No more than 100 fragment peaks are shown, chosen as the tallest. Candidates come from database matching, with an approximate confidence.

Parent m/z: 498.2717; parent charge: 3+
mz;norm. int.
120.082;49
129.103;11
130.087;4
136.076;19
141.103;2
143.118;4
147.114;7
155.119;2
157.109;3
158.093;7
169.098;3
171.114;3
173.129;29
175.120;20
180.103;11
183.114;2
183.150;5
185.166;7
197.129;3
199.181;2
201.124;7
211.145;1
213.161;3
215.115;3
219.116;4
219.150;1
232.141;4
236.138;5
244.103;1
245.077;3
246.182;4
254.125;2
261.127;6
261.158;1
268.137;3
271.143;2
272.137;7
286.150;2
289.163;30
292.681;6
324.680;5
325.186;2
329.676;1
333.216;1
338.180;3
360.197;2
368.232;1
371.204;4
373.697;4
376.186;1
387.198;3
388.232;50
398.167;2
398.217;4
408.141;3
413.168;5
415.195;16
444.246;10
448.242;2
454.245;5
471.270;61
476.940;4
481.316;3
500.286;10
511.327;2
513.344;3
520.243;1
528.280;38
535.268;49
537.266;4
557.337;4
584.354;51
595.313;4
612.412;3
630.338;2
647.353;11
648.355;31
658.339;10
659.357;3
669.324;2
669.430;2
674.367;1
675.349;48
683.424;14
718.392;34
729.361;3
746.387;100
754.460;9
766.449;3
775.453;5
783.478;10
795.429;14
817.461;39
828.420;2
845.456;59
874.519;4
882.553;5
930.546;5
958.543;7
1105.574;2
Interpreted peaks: [(120.082, "immonium F"), (143.118, "internal-AV-28"), (157.109, "y1-18"), (158.093, "y1-17"), (171.114, "internal-AV"), (175.120, "y1"), (185.166, "internal-VI-28"), (213.161, "internal-VI"), (215.115, "y2-17"), (219.116, "internal-FA"), (232.141, "y2"), (236.138, "y5-64^2+"), (261.127, "internal-IM(+15.99)"), (268.137, "y5^2+"), (272.137, "y3-17"), (286.150, "b2"), (289.163, "y3"), (292.681, "y6-64^2+"), (324.680, "y6^2+"), (338.180, "b5^2+"), (360.197, "internal-VIM(+15.99)"), (371.204, "y4-17"), (373.697, "b6^2+"), (387.198, "a3"), (388.232, "y4"), (398.167, "b3-17"), (415.195, "b3"), (471.270, "y5-64"), (476.940, "precursor-64^3+"), (500.286, "a4"), (528.280, "b4"), (535.268, "y5"), (584.354, "y6-64"), (647.353, "a5"), (648.355, "y6"), (675.349, "b5"), (683.424, "y7-64"), (718.392, "a6"), (729.361, "b6-17"), (746.387, "b6"), (754.460, "y8-64"), (817.461, "a7"), (845.456, "b7"), (930.546, "a8"), (958.543, "b8"), (1105.574, "b9")]
Possible sequences:
1) REEIFAVIM(+15.99)VGGR (99%)
Modified residues: oxidation on M9 | Chemical formula: C65H109N19O19S | Theoretical neutral mass: 1491.7868 Da | Mass error: +4.3 ppm

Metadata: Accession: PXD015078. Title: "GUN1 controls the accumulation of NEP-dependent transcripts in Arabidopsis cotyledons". The sample analysed here came from Arabidopsis thaliana. Recorded for this sample: strain: Col-0; genotype: wild type; material: seedlings (cotyledons); treatment: none (no lincomycin); time: 6 days after sowing; extract: soluble protein fraction. Digestion protease: trypsin. Acquisition instrument: Q Exactive.